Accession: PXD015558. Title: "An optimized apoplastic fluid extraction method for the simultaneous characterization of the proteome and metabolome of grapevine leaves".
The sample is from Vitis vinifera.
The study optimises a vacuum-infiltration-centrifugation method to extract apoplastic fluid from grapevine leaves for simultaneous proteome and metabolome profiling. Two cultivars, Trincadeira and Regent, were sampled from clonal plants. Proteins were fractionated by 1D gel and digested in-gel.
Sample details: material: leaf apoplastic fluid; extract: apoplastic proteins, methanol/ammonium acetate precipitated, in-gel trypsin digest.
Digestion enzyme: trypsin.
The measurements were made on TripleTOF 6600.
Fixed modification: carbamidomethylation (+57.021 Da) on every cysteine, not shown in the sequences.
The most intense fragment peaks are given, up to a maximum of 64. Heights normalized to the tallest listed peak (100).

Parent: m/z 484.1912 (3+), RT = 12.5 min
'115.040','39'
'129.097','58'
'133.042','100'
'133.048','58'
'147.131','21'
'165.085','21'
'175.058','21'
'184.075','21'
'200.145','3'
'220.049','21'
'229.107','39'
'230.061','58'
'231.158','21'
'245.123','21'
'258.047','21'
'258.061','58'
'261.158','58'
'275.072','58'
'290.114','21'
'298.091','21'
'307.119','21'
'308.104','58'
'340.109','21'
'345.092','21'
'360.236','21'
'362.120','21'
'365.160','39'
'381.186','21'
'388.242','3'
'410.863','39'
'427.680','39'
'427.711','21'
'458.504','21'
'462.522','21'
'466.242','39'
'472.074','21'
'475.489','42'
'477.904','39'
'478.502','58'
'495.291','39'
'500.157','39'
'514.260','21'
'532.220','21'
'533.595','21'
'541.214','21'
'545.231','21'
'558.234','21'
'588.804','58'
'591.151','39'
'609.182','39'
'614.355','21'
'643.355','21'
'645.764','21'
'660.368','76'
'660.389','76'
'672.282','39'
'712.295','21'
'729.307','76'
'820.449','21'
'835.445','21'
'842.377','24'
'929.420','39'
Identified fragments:
| m/z | ion |
|---|---|
| 261.158 | y2 +NK |
| 558.234 | y4 +CH |
| 672.282 | y5 +N |
| 729.307 | y6 +G |
| 365.160 | y6^2+ |
| 842.377 | y7 +L |
| 929.420 | y8 +S |
| 545.231 | y9^2+ +C |
| 645.764 | y11^2+ +NS |
| 275.072 | b2 +CN |
| 362.120 | b3 +S |
| 609.182 | b5 +CS |
| 381.186 | y3-NH3 |
| 541.214 | y4-NH3 |
| 712.295 | y6-NH3 |
| 258.061 | b2-NH3 |
| 345.092 | b3-NH3 |
| 591.151 | b5-H2O |
| 133.042 | a1 |
| 478.502 | parent-NH3^3+ |
Possible identities:
1. CNSCSLGNCHNK (prob. 99%)
Mods: only the fixed ones; Chemical formula: C53H87N21O21S3; Calculated monoisotopic mass: 1449.5548 Da; Error: -2.1 ppm; Measured neutral mass: 1449.552 Da; Stretches of unproven order: C9-H10, N11-K12